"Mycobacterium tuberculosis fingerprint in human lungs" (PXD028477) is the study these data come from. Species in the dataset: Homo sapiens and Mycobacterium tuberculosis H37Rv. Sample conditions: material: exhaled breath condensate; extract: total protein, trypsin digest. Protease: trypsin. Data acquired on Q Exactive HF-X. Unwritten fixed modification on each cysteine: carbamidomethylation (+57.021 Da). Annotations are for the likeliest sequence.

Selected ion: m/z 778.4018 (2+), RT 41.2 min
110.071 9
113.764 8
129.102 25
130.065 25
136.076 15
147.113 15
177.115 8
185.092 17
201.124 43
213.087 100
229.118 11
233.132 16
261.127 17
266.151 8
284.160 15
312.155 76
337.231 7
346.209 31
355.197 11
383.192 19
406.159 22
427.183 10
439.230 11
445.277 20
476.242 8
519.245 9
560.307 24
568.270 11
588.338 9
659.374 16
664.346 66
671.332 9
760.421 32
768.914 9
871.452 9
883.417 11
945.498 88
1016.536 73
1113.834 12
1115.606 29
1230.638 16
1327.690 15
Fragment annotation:
* 129.102 = y1-H2O+
* 147.113 = y1+
* 185.092 = internal PD-CO
* 201.124 = a2+
* 213.087 = internal PD
* 229.118 = b2+
* 312.155 = internal PDV
* 346.209 = y3+
* 383.192 = internal PDVA
* 445.277 = y4+
* 560.307 = y5+
* 568.270 = internal PDVAGQ
* 659.374 = y6+
* 664.346 = y13++
* 760.421 = y7+
* 871.452 = y8-NH3+
* 945.498 = y9+
* 1016.536 = y10+
* 1115.606 = y11+
* 1230.638 = y12+
* 1327.690 = y13+
Putative peptide: DIPDVAGQTVDVAQK
Assignment confidence: very strong, 99%
Also possible: none found
Chemical formula: C66H110N18O25; Theoretical neutral mass: 1554.7890 Da; Bond coverage: 11 of 14; Protein match: Serine/threonine-protein kinase PknB (pknB, P9WI81); Taxon: Mycobacterium tuberculosis; Residues whose order the peaks leave open: D1-I2, G7-Q8, A13-Q14